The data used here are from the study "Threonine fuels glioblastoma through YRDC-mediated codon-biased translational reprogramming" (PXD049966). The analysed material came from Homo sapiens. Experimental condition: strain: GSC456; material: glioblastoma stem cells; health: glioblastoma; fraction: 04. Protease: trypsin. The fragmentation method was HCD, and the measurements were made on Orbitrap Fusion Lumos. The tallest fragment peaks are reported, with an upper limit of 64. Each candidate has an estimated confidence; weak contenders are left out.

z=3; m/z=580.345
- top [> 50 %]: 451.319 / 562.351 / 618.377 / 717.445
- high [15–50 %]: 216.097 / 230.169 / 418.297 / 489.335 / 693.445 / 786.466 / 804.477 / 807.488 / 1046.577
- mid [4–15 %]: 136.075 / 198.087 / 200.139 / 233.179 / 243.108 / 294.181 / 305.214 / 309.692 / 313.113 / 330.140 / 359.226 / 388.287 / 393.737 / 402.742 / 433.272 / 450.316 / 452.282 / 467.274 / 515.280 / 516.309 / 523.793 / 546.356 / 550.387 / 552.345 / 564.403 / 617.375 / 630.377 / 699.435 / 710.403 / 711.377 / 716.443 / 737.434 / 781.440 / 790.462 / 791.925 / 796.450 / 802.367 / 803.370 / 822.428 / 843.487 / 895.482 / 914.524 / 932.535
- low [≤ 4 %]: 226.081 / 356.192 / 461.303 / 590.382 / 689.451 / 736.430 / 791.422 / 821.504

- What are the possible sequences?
  [TMTpro]-LAEVSQNIEK[TMTpro]
Reliability: 0.99

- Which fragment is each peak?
  198.087  int(SQ-H2O)
216.097  int(SQ)
243.108  int(QN)
305.214  cleaved tag
330.140  int(SQN)
356.192  int(QNI)
418.297  b1
451.319  y1
489.335  b2
562.351  y2-H2O
590.382  a3
618.377  b3
689.451  a4
693.445  y3
699.435  b4-H2O
717.445  b4
786.466  b5-H2O
790.462  y4-NH3
804.477  b5
807.488  y4
914.524  b6-H2O
932.535  b6
1046.577  b7

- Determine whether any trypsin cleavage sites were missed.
  It has none.

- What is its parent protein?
  Formin-binding protein 1 (FNBP1, Q96RU3), residues 458 to 467.

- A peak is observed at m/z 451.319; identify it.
  The ion y1 gives the peak at m/z 451.319; it corresponds to the last residue (K), charge 1+.